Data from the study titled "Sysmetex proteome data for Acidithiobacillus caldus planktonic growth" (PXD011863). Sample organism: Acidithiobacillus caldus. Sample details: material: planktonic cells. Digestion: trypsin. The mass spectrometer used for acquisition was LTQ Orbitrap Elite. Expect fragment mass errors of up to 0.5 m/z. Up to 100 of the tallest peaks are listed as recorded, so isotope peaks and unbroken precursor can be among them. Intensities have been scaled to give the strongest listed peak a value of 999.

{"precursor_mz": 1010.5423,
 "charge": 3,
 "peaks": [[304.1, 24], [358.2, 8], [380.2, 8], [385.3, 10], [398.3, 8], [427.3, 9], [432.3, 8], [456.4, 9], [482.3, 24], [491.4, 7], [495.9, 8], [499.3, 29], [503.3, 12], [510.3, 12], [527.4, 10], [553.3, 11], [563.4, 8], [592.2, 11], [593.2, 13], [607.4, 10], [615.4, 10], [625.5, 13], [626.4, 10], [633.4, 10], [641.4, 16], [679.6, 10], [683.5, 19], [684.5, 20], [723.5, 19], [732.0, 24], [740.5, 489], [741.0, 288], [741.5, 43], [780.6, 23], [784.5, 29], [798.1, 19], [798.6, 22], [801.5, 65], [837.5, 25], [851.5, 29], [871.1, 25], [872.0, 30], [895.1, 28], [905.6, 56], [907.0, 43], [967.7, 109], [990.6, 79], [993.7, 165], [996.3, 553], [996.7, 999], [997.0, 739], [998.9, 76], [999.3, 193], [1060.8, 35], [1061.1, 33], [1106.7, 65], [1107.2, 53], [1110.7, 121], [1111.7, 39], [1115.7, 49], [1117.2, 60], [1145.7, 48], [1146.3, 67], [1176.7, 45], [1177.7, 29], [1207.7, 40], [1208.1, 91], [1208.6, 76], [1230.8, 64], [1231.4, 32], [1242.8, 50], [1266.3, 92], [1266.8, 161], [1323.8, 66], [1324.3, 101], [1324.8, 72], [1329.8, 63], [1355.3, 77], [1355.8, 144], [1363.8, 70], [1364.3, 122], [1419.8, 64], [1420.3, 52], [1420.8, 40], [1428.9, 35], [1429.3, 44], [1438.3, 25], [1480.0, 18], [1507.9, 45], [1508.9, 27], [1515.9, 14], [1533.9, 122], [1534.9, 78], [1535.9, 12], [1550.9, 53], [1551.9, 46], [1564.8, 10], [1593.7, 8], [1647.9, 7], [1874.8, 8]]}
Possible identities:
- [Carbamyl]-AIRDAGLGLNPVAGSDNVRVPLPALSEER, 0.90
Modifications: carbamylation on the N-terminus; Calculated monoisotopic mass: 3028.6054 Da; Precursor mass error: -0.1 ppm; Intensity explained: 41%; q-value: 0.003; Protein: Ribosome-recycling factor (frr, A0A1E7YJT3); Protein's organism: Acidithiobacillus caldus; Neutral mass: 3028.605 Da; Order not fixed by the main ion series: A1-R3, G6-L7, N10-V12, A13-D16, N17-V18, V20-L22, P23-E27, E28-R29
Identified fragments: 304.1 = y2; 801.5 = y7; 1110.7 = y10; 1266.8 = y11; 905.6 = y17++; 1060.8 = y20++; 1117.2 = y21++; 1145.7 = y22++; 1230.8 = y24++; 1266.3 = y25++; 1323.8 = y26++; 499.3 = b4; 740.5 = b7; 1550.9 = b16; 1363.8 = b27++; 784.5 = y7-NH3; 993.7 = y9-H2O; 482.3 = b4-NH3; 780.6 = b8-NH3; 1533.9 = b16-NH3; 996.7 = a10; 1111.7 = y10 isotope; 1534.9 = b16-NH3 isotope; 1551.9 = b16 isotope